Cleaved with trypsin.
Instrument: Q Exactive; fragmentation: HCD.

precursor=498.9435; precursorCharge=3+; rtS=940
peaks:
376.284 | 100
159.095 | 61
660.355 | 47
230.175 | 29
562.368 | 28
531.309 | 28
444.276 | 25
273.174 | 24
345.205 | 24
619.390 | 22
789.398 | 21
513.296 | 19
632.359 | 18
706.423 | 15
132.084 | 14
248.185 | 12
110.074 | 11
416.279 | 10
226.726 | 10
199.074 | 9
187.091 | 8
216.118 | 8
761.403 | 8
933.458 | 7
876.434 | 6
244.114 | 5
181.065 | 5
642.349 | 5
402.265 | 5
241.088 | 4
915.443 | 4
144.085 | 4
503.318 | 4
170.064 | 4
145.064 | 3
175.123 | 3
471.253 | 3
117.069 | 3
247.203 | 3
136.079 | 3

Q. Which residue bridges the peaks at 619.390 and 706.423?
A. The difference is 87.033, which corresponds to serine (S), residue mass 87.032.

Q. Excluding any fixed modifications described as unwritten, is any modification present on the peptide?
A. Yes. Modification(s): a TMT 6/10/11-plex tag on the N-terminus and a TMT 6/10/11-plex tag on K9.

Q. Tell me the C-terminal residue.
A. Lysine (K)

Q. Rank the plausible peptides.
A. [TMT6plex]-DVSEESGWK[TMT6plex]
Conf.: confident, 99%

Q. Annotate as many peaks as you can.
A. 117.069 -> internal SG-CO, 145.064 -> internal SG, 159.095 -> imm(W), 216.118 -> internal GW-CO, 230.175 -> whole tag, 244.114 -> internal GW, 273.174 -> y2-NH3^2, 345.205 -> b1, 376.284 -> y1, 416.279 -> a2, 444.276 -> b2, 503.318 -> a3, 513.296 -> b3-H2O, 531.309 -> b3, 562.368 -> y2, 619.390 -> y3, 632.359 -> a4, 642.349 -> b4-H2O, 660.355 -> b4, 706.423 -> y4, 761.403 -> a5, 789.398 -> b5, 876.434 -> b6, 915.443 -> b7-H2O, 933.458 -> b7

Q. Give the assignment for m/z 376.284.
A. m/z 376.284 is due to y1, that is, the last residue (K), charge 1+.

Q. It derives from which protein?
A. Transmembrane 9 superfamily member 1 (TMN1, Q940G0), residues 267 to 275 (not unique: other genes encoding it, 3).

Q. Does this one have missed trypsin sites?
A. No.

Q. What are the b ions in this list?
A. b1, b2, b3, b4, b5, b6 and b7.